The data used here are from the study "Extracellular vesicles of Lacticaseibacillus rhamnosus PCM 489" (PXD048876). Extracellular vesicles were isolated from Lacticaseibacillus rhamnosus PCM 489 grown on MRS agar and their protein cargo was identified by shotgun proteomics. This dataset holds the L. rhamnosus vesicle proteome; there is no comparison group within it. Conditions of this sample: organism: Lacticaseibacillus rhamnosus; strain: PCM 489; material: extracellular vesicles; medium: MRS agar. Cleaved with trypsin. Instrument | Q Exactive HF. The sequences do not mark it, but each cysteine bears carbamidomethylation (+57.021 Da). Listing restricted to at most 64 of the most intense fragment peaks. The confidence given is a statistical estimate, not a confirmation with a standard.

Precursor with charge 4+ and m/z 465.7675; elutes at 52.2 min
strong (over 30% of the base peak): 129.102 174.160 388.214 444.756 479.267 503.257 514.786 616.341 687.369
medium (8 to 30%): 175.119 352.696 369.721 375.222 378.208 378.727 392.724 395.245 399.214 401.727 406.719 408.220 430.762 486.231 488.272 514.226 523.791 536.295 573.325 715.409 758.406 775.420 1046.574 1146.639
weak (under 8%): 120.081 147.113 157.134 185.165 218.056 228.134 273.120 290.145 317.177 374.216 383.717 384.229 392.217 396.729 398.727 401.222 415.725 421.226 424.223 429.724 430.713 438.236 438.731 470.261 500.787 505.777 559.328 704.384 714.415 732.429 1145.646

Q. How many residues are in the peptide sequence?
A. It has 17 residues.

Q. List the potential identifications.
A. ERHLPAAISAVVINVDR
Estimated confidence: 99%
Other candidates: -

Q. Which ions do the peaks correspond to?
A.
b9-H2O(2+)	479.27
y4	503.26
b10-H2O(2+)	514.79
y5	616.34
b7(2+)	388.21
b8(2+)	444.76
b10(2+)	523.79
b9(2+)	488.27
y6	715.41
y1	175.12
b7	775.42
b10	1046.57
b11(2+)	573.33
b4	536.30
b6(2+)	352.70
y4-NH3	486.23
y2	290.15
b6	704.38
b11	1145.65
internal IN	228.13
y2-NH3	273.12
b5(2+)	317.18

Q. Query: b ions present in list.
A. b4, b5, b6, b7, b8, b9, b10 and b11.

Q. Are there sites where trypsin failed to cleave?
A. Cleavage was missed after R2, for a total of 1.

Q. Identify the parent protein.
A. Pyridoxamine 5'-phosphate oxidase family protein (BWR10_01100, A0A2A5L5E7, Lacticaseibacillus rhamnosus), residues 101 to 117 (other genes whose proteins hold it: 1).

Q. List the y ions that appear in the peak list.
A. y1, y2, y4, y5 and y6.